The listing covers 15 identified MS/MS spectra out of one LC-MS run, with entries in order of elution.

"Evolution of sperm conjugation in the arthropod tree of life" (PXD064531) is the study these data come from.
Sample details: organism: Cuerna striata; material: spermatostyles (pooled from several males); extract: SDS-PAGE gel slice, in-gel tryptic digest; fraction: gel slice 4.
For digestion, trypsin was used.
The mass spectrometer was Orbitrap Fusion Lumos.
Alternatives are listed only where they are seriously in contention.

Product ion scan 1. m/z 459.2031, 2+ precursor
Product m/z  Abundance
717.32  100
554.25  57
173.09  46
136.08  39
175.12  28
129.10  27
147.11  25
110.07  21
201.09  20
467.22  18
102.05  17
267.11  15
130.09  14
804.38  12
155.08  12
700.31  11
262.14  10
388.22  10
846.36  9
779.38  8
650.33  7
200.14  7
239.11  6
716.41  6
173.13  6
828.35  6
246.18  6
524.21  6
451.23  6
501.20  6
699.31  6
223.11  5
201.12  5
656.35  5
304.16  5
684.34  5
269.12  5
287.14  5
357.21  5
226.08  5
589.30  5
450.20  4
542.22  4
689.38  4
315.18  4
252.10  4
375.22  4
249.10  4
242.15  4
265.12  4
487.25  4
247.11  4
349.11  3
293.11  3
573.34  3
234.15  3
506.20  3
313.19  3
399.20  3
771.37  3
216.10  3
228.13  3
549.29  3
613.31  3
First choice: AEYSYER
Probability: 99%
Theoretical neutral mass: 916.3927 Da
Mass error: -1.1 ppm
Share of listed intensity explained: 52%
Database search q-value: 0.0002
Identified fragments: 102.05 = immonium E, 136.08 = immonium Y, 173.09 = a2, 175.12 = y1, 201.09 = b2, 265.12 = internal EY-CO, 287.14 = y2-NH3, 293.11 = internal EY, 304.16 = y2, 450.20 = precursor-H2O 2+, 467.22 = y3, 554.25 = y4, 717.32 = y5, 828.35 = y6-H2O, 846.36 = y6

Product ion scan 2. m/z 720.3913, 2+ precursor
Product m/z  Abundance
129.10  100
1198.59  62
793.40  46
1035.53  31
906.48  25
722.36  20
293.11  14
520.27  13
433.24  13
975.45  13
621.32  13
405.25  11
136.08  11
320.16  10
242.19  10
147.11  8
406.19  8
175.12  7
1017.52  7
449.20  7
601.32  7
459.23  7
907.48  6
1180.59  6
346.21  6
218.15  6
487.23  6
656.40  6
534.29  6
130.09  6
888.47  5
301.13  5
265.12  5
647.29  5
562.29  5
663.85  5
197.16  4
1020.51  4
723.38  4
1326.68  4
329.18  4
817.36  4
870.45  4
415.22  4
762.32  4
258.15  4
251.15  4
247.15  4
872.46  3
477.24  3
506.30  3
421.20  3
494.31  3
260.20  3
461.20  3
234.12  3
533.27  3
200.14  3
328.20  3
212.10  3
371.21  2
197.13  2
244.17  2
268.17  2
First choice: IKYELATTSSQAK
Probability: 99%
Theoretical neutral mass: 1438.7668 Da
Mass error: +0.9 ppm
Share of listed intensity explained: 72%
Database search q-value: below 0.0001
Identified fragments: 129.10 = y1-H2O, 130.09 = y1-NH3, 136.08 = immonium Y, 147.11 = y1, 218.15 = y2, 242.19 = b2, 293.11 = internal YE, 329.18 = y3-NH3, 346.21 = y3, 405.25 = b3, 406.19 = internal YEL, 421.20 = internal KYE, 433.24 = y4, 506.30 = a4, 520.27 = y5, 534.29 = b4, 621.32 = y6, 663.85 = y12 2+, 722.36 = y7, 793.40 = y8, 888.47 = y9-H2O, 906.48 = y9, 1017.52 = y10-H2O, 1035.53 = y10, 1198.59 = y11, 1326.68 = y12

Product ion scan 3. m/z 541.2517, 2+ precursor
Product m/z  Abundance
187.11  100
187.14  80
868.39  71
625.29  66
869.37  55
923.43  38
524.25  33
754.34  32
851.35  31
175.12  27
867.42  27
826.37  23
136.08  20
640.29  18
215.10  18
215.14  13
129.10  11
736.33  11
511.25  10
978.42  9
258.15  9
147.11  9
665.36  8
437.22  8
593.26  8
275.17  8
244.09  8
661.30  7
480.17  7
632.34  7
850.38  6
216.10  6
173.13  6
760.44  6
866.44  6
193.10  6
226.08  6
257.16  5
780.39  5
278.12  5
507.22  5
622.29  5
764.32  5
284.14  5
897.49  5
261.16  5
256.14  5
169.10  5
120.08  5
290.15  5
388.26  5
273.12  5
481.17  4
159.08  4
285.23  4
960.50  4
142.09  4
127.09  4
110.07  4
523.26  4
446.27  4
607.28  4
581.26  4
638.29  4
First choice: GTPWEGGSYK
Probability: 90%
Theoretical neutral mass: 1080.4876 Da
Mass error: +1.1 ppm
Share of listed intensity explained: 15%
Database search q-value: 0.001
Identified fragments: 129.10 = y1-H2O, 136.08 = immonium Y, 147.11 = y1, 159.08 = b2, 511.25 = y5, 622.29 = y6-H2O, 640.29 = y6, 826.37 = y7, 923.43 = y8

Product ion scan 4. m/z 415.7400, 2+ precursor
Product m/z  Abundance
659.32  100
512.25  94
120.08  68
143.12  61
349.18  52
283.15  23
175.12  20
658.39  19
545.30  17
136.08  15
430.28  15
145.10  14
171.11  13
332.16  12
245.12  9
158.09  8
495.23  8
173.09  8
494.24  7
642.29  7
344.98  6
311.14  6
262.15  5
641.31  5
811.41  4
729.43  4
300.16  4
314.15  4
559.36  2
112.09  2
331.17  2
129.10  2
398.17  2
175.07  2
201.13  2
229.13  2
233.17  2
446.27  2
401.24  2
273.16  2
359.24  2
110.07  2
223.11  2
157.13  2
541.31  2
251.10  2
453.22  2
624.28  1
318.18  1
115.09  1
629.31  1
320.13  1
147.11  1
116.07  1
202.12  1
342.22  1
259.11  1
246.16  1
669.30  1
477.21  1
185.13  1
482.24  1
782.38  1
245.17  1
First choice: TALDALAR
Probability: 99%
Theoretical neutral mass: 829.4658 Da
Mass error: -0.4 ppm
Share of listed intensity explained: 17%
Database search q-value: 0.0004
Identified fragments: 112.09 = immonium R-NH3, 145.10 = a2, 158.09 = y1-NH3, 173.09 = b2, 175.12 = y1, 246.16 = y2, 342.22 = y3-NH3, 359.24 = y3, 430.28 = y4, 545.30 = y5, 658.39 = y6, 729.43 = y7
Likely interfering peptide: GLFYSSR, 2+, precursor 415.21. Ions: 171.11 = b2, 262.15 = y2, 318.18 = b3, 349.18 = y3, 512.25 = y4, 659.32 = y5

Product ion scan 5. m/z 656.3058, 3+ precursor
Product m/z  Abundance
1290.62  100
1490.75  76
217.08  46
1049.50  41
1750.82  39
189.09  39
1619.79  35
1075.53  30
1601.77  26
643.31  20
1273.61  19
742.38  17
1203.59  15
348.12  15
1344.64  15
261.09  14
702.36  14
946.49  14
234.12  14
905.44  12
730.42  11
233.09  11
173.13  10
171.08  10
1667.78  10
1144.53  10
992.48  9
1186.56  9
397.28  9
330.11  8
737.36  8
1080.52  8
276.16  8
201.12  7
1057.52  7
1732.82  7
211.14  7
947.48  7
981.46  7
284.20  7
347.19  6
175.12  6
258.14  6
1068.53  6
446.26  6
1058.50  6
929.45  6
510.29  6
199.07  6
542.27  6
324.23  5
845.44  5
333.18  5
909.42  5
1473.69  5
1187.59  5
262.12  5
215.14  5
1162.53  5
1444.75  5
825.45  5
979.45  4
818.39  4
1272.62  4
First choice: SEMESLSQETDRLNAEK
Probability: 99%
Theoretical neutral mass: 1965.8949 Da
Mass error: +0.3 ppm
Share of listed intensity explained: 64%
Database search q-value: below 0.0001
Identified fragments: 173.13 = internal SL-CO, 189.09 = a2, 199.07 = b2-H2O, 201.12 = internal SL, 217.08 = b2, 233.09 = internal EM-CO, 258.14 = y2-H2O, 261.09 = internal EM, 330.11 = b3-H2O, 347.19 = y3, 348.12 = b3, 702.36 = y12 2+, 730.42 = y6, 737.36 = y13-NH3 2+, 845.44 = y7, 946.49 = y8, 1057.52 = y9-H2O, 1058.50 = y9-NH3, 1075.53 = y9, 1186.56 = y10-NH3, 1203.59 = y10, 1272.62 = y11-H2O, 1290.62 = y11, 1490.75 = y13, 1601.77 = y14-H2O, 1619.79 = y14, 1732.82 = y15-H2O, 1750.82 = y15

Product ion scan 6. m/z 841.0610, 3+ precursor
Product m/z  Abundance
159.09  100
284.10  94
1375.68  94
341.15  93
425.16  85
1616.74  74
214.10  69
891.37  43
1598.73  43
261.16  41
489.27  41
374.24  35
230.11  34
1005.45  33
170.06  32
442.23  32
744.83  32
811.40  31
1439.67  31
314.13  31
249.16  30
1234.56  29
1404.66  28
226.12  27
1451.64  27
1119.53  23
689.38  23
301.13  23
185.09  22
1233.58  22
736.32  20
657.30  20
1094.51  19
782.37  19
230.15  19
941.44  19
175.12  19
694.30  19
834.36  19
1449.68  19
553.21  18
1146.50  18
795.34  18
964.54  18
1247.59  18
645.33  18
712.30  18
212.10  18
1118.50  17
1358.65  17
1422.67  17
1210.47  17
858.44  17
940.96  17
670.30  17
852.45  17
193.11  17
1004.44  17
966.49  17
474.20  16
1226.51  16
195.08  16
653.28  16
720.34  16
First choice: WNPDQPDTKPTM[+15.9949]QNYTVDLNK
Probability: 90%
Theoretical neutral mass: 2520.1591 Da
Mass error: +0.8 ppm
Share of listed intensity explained: 24%
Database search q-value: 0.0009
Identified fragments: 261.16 = y2, 284.10 = b2-NH3, 301.13 = b2, 374.24 = y3, 489.27 = y4, 689.38 = y6, 720.34 = y12 2+, 852.45 = y7, 940.96 = y16 2+, 966.49 = y8, 1375.68 = y12-CH4SO, 1422.67 = y12-NH3, 1439.67 = y12

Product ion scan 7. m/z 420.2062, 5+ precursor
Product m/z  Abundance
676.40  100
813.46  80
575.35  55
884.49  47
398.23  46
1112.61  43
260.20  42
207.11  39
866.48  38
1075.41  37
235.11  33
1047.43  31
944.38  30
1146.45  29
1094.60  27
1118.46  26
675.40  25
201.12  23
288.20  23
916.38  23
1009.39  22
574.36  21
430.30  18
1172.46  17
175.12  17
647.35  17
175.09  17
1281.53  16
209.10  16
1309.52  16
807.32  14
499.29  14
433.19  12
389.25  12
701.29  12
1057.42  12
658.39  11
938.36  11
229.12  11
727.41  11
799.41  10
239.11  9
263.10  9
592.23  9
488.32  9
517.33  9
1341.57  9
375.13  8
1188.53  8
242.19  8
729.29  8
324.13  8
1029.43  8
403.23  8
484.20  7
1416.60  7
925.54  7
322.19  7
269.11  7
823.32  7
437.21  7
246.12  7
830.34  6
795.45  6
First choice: YAMNTHMHADHITGSGLLK
Probability: 99%
Theoretical neutral mass: 2095.9932 Da
Mass error: +0.7 ppm
Share of listed intensity explained: 21%
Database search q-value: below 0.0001
Identified fragments: 207.11 = a2, 235.11 = b2, 242.19 = y2-H2O, 260.20 = y2, 324.13 = internal HAD, 430.30 = y4, 437.21 = internal ADHI, 484.20 = internal MNTH, 517.33 = y5, 574.36 = y6, 675.40 = y7, 925.54 = y9, 1172.46 = b10, 1281.53 = a11, 1309.52 = b11

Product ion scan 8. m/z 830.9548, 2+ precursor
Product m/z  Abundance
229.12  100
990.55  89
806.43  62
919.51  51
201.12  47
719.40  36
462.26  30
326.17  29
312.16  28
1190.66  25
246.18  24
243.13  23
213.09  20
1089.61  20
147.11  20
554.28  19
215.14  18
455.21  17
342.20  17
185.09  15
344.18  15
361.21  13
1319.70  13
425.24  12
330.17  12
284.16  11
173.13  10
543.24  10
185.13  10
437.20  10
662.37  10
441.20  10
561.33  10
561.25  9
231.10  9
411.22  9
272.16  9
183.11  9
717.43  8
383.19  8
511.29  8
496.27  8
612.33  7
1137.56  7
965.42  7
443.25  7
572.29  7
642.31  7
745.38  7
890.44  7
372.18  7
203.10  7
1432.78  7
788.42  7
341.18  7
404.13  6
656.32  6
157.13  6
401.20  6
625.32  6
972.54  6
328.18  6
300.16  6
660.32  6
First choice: VEIETVALSGTVTDVK
Probability: 99%
Theoretical neutral mass: 1659.8931 Da
Mass error: +1.2 ppm
Share of listed intensity explained: 74%
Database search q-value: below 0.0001
Identified fragments: 147.11 = y1, 157.13 = internal AL-CO, 185.13 = internal AL, 201.12 = a2, 203.10 = internal ET-CO, 213.09 = internal ET-H2O, 215.14 = internal EI-CO, 229.12 = b2, 231.10 = internal ET, 243.13 = internal EI, 246.18 = y2, 272.16 = internal TVA, 312.16 = internal ETV-H2O, 330.17 = internal ETV, 342.20 = b3, 344.18 = y3-NH3, 361.21 = y3, 372.18 = internal EIE, 401.20 = internal ETVA, 443.25 = internal IETV, 462.26 = y4, 554.28 = b5-H2O, 561.33 = y5, 572.29 = b5, 662.37 = y6, 719.40 = y7, 788.42 = y8-H2O, 806.43 = y8, 919.51 = y9, 972.54 = y10-H2O, 990.55 = y10, 1089.61 = y11, 1190.66 = y12, 1319.70 = y13, 1432.78 = y14

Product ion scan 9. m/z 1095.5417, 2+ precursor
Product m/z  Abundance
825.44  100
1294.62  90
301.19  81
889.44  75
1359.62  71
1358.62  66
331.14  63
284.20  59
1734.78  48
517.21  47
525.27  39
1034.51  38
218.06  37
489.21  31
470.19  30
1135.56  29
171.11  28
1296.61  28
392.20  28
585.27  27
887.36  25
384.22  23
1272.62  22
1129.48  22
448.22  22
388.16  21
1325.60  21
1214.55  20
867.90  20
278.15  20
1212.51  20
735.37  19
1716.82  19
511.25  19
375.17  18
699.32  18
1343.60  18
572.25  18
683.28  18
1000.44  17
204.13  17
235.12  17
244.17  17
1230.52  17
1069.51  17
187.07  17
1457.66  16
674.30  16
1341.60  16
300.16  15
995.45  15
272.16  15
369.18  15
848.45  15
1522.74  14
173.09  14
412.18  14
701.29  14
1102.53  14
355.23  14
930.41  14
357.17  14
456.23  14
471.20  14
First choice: GILATPDYSHTGELETLNMK
Probability: 99%
Theoretical neutral mass: 2189.0674 Da
Mass error: +0.6 ppm
Share of listed intensity explained: 24%
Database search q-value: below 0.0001
Identified fragments: 171.11 = b2, 278.15 = y2, 284.20 = b3, 300.16 = internal GEL, 355.23 = b4, 375.17 = y3-NH3, 392.20 = y3, 489.21 = internal YSHT, 735.37 = y6, 848.45 = y7, 867.90 = y15 2+, 1034.51 = y9, 1135.56 = y10, 1272.62 = y11, 1522.74 = y13, 1734.78 = y15

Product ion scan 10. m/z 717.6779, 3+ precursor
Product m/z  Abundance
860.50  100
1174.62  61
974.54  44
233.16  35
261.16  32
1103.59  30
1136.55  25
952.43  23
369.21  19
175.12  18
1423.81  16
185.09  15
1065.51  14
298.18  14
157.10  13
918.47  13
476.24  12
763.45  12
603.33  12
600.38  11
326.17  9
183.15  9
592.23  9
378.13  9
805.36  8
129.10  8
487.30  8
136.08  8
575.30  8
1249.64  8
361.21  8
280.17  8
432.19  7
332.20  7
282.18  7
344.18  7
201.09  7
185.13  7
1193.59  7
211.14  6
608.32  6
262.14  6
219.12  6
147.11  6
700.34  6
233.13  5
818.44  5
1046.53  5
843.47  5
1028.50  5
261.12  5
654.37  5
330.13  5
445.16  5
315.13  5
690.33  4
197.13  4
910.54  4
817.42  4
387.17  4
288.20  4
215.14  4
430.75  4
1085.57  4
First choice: QM[+15.9949]GVPAQETFQTVDLWER
Probability: 90%
Theoretical neutral mass: 2150.0103 Da
Mass error: +0.8 ppm
Share of listed intensity explained: 9%
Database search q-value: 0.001
Identified fragments: 175.12 = y1, 432.19 = b4, 603.33 = y4, 700.34 = y5-H2O, 817.42 = y6, 918.47 = y7, 1046.53 = y8, 1193.59 = y9
Likely interfering peptide: SPIAIFDDVDVDK, 2+, precursor 717.36. Ions: 147.11 = y1, 185.09 = b2, 262.14 = y2, 298.18 = b3, 361.21 = y3, 369.21 = b4, 476.24 = y4, 575.30 = y5, 690.33 = y6, 805.36 = y7, 952.43 = y8, 1065.51 = y9, 1136.55 = y10

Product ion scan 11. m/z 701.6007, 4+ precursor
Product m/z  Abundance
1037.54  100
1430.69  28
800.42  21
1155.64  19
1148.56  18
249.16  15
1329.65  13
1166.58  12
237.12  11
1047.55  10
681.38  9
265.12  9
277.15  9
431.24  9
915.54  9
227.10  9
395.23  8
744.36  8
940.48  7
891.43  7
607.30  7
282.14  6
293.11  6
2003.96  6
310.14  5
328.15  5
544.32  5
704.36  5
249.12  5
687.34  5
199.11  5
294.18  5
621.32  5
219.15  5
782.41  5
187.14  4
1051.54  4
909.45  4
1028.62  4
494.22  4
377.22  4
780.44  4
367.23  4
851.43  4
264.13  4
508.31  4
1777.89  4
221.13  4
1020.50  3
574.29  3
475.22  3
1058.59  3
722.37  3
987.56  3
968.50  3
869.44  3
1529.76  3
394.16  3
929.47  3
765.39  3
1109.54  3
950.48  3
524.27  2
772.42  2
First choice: IYEPPSLPETFVTYEPC[+57.0215]VHLHFK
Probability: 99%
Theoretical neutral mass: 2802.3727 Da
Mass error: +0.3 ppm
Share of listed intensity explained: 78%
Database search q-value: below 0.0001
Identified fragments: 199.11 = internal EP-CO, 221.13 = internal TF-CO, 227.10 = internal EP, 237.12 = internal TY-CO, 249.12 = internal TF, 249.16 = a2, 264.13 = internal PPS-H2O, 265.12 = internal TY, 277.15 = b2, 282.14 = internal PPS, 293.11 = internal YE, 294.18 = y2, 310.14 = internal PET-H2O, 328.15 = internal PET, 394.16 = internal TYE, 395.23 = internal PPSL, 431.24 = y3, 475.22 = internal PETF, 494.22 = internal PC[+57.0215]VH, 524.27 = internal PSLPE, 544.32 = y4, 574.29 = internal PETFV, 607.30 = internal PC[+57.0215]VHL, 621.32 = internal PPSLPE, 681.38 = y5, 687.34 = b6, 744.36 = internal PC[+57.0215]VHLH, 780.44 = y6, 782.41 = b7-H2O, 800.42 = b7, 940.48 = y7, 1020.50 = y8-NH3, 1037.54 = y8, 1109.54 = b10-H2O, 1148.56 = y9-H2O, 1166.58 = y9, 1329.65 = y10, 1430.69 = y11, 1529.76 = y12, 1777.89 = y14, 2003.96 = y16

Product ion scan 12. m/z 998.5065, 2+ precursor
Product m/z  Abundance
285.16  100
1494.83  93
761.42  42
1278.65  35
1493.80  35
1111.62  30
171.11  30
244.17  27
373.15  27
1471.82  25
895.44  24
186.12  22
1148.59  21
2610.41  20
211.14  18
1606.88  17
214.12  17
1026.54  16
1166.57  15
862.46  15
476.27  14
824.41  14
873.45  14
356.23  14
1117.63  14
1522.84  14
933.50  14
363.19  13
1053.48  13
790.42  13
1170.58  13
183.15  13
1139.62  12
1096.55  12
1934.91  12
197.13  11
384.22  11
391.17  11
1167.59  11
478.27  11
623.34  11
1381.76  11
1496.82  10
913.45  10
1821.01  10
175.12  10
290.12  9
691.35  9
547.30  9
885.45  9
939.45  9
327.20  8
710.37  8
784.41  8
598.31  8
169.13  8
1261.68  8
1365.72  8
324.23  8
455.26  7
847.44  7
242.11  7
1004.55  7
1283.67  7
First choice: TGMTINVLLNDNSFLSEK
Probability: 90%
Theoretical neutral mass: 1994.9983 Da
Mass error: +0.1 ppm
Share of listed intensity explained: 13%
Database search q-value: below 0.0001
Identified fragments: 290.12 = b3, 363.19 = y3, 373.15 = b4-H2O, 391.17 = b4, 476.27 = y4, 623.34 = y5, 710.37 = y6, 824.41 = y7, 939.45 = y8, 1053.48 = y9, 1166.57 = y10

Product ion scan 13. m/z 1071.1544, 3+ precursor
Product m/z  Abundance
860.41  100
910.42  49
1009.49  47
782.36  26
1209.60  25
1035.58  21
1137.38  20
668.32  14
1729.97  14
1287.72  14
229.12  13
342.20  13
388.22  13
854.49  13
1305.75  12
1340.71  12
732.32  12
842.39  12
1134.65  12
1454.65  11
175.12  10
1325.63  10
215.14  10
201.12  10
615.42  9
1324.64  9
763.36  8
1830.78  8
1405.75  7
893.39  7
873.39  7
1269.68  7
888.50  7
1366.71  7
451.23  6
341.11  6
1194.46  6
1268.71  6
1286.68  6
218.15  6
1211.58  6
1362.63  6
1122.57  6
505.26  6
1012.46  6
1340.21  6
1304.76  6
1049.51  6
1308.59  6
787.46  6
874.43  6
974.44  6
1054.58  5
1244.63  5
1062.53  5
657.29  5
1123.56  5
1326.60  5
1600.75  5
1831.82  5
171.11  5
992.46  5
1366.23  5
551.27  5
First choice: GLENDAFTLYEKDDFEDSLVQNYC[+57.0215]GLR
Probability: 90%
Theoretical neutral mass: 3210.4452 Da
Mass error: -1.2 ppm
Share of listed intensity explained: 29%
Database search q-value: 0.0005
Identified fragments: 171.11 = b2, 175.12 = y1, 505.26 = y4, 668.32 = y5, 782.36 = y6, 893.39 = y7-NH3, 910.42 = y7, 992.46 = y8-NH3, 1009.49 = y8, 1122.57 = y9, 1209.60 = y10, 1324.64 = y11, 1600.75 = y13

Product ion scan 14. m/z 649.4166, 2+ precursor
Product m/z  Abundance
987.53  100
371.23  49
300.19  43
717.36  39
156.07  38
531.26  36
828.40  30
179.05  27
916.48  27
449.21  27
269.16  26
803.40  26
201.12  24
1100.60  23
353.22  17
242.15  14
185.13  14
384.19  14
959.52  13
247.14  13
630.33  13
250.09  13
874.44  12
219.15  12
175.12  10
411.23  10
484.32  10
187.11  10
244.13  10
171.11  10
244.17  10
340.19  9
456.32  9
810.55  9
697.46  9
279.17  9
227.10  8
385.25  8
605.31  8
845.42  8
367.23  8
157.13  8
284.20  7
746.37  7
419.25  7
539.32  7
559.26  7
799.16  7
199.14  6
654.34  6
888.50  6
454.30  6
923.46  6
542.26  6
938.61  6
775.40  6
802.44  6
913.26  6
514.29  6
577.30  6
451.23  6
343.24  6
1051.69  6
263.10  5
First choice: FVLQLGIAVIPK
Probability: 90%
Theoretical neutral mass: 1296.8169 Da
Mass error: +1.3 ppm
Share of listed intensity explained: 8%
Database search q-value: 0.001
Identified fragments: 219.15 = a2, 244.17 = y2, 247.14 = b2, 456.32 = y4, 697.46 = y7, 810.55 = y8, 938.61 = y9, 1051.69 = y10
Likely interfering peptide: LGYDKPELALQSVFDIH, 3+, precursor 649.01. Ions: 171.11 = b2, 269.16 = y2, 384.19 = y3, 449.21 = b4, 531.26 = y4, 630.33 = y5, 717.36 = y6, 803.40 = b7, 845.42 = y7, 916.48 = b8, 987.53 = b9, 1100.60 = b10

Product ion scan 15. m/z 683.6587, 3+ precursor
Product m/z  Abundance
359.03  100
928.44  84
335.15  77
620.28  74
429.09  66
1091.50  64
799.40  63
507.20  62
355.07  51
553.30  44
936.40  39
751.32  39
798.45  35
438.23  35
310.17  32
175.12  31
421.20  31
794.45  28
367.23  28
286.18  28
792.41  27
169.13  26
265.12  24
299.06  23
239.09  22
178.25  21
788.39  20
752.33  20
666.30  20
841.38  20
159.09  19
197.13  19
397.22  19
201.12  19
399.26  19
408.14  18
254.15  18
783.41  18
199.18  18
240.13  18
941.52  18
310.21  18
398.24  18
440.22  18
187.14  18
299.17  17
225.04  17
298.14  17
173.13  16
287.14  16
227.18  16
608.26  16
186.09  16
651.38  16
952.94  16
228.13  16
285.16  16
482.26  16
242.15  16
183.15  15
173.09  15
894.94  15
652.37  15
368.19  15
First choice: NGPVEGAFSVYEDFVQYK
Probability: 90%
Theoretical neutral mass: 2047.9527 Da
Mass error: +0.8 ppm
Share of listed intensity explained: 18%
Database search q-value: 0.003
Identified fragments: 310.17 = y2, 368.19 = b4, 421.20 = y3-NH3, 438.23 = y3, 799.40 = y6, 928.44 = y7, 1091.50 = y8